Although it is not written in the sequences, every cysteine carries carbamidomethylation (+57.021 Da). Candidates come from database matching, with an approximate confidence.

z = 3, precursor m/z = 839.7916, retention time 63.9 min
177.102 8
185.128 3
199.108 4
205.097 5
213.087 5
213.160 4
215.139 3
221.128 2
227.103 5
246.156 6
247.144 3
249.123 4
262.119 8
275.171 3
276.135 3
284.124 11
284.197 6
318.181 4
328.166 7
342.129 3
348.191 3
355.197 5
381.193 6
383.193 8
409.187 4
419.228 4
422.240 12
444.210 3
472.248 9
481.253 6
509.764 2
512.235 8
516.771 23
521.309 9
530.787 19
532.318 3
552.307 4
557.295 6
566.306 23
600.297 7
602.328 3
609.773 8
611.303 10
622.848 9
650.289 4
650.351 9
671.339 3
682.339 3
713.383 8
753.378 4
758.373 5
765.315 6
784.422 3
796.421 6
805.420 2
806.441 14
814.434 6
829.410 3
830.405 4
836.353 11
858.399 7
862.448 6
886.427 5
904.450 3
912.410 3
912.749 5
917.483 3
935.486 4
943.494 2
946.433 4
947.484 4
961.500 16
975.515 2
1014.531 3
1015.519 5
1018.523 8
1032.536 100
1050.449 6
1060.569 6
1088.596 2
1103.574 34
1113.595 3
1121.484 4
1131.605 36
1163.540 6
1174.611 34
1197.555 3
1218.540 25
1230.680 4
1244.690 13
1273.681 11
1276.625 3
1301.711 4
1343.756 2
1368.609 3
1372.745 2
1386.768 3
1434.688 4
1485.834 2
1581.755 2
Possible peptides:
- GVKDEAITFVALVAAPEGVEVFQK: 99%
Modifications: none; Chemical formula: C116H185N27O35; Monoisotopic mass: 2516.3526 Da; Precursor mass error: +0.1 ppm; Explained intensity: 69%; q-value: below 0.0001; Source protein: Uracil phosphoribosyltransferase (upp, Q0KD57); Protein positions: 155-178; Residues whose order the peaks leave open: V2-A6, G18-V19, Q23-K24
What each peak is:
185.128: int. AI
199.108: int. PE-CO
213.160: int. LV
215.139: int. IT
221.128: int. TF-CO
227.103: int. PE
247.144: int. FV
249.123: int. TF
275.171: y2
276.135: int. FQ
284.124: int. PEG
284.197: int. VAL
318.181: int. FVA
348.191: b7-H2O++
383.193: b4-NH3
419.228: int. TFVA
422.240: y3
444.210: int. KDEA
472.248: b9-H2O++
481.253: b9++
512.235: b5-NH3
516.771: y9++
521.309: y4
530.787: b10++
557.295: b11-H2O++
566.306: b11++
600.297: b6
611.303: int. PEGVEV
622.848: b12++
650.351: y5
713.383: b7
796.421: b8-H2O
806.441: y7
814.434: b8
935.486: y8
943.494: b9-H2O
961.500: b9
1014.531: y9-H2O
1015.519: y9-NH3
1032.536: y9
1060.569: b10
1103.574: y10
1113.595: b11-H2O
1131.605: b11
1174.611: y11
1230.680: y23++
1244.690: b12
1273.681: y12
1343.756: b13
1386.768: y13
1485.834: b15

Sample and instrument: The sample analysed here came from Cupriavidus necator H16. Experimental condition: strain: H16 (DSM 428); genome: GCA_000009285.2; material: whole cells; setting: chemostat steady state; medium: minimal medium, ammonium limitation (fructose carbon source); dilution rate: 0.20 per hour. Proteins were cut into peptides with trypsin. Acquired on Q Exactive HF with HCD.